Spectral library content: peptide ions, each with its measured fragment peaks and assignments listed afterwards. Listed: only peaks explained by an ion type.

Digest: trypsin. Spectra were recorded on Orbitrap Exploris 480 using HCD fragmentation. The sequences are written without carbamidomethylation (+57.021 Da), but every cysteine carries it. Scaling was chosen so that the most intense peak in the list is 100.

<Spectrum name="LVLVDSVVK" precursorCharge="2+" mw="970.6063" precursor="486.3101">
<m_z>858.528 759.461 646.377 547.309 432.283 415.220 246.181 213.160 185.165 147.113 130.086 129.102</m_z>
<rel_int>12 92 28 15 7 5 7 46 100 22 10 45</rel_int>
<ion>"y8" "y7" "y6" "y5" "y4" "int LVDS" "y2" "b2" "a2" "y1" "y1-NH3" "y1-H2O"</ion>
</Spectrum>
Match probability: 99%

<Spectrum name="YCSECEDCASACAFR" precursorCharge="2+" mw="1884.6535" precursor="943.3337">
<m_z>1562.566 1544.552 1475.532 1457.519 1346.493 1329.468 1186.461 1168.450 1057.417 861.799 853.287 782.362 772.784 711.324 700.208 673.752 624.292 553.255 540.174 522.166 512.179 411.133 405.107 393.224 393.124 377.113 359.101 324.101 322.187 296.106 290.081 217.082 175.119 136.076 133.043</m_z>
<rel_int>100 9 30 5 75 4 49 5 63 8 5 36 4 57 4 6 28 31 11 11 4 13 6 19 7 13 7 65 17 20 7 5 22 62 10</rel_int>
<ion>"y13" "y13-H2O" "y12" "y12-H2O" "y11" "y11-NH3" "y10" "y10-H2O" "y9" "y14(2+)" "y14-NH3(2+)" "y7" "y13-H2O(2+)" "y6" "b5" "y11(2+)" "y5" "y4" "b4" "b4-H2O" "a4" "b3" "int CED" "y3" "b3-H2O" "int CSE" "int CSE-H2O" "b2" "y2" "a2" "int EC" "int SE" "y1" "immonium Y" "immonium C(cam)"</ion>
</Spectrum>
Match probability: 99%

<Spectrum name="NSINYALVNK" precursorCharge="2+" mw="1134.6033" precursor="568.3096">
<m_z>1021.570 934.536 804.423 707.410 544.348 473.309 462.235 360.224 349.150 348.191 315.166 298.141 297.156 278.113 261.155 244.129 228.134 202.082 201.123 184.072 174.087 173.129 147.113 136.075 130.086 129.102</m_z>
<rel_int>9 63 24 56 52 31 37 46 34 7 51 10 55 19 69 14 13 100 10 26 82 32 30 22 13 47</rel_int>
<ion>"y9" "y8" "y7-NH3" "y6" "y5" "y4" "int INYA" "y3" "int NYA" "int YAL" "b3" "b3-NH3" "b3-H2O" "int NY" "y2" "y2-NH3" "int IN" "b2" "int SI" "b2-H2O" "a2" "int SI-CO" "y1" "immonium Y" "y1-NH3" "y1-H2O"</ion>
</Spectrum>
Match probability: 99%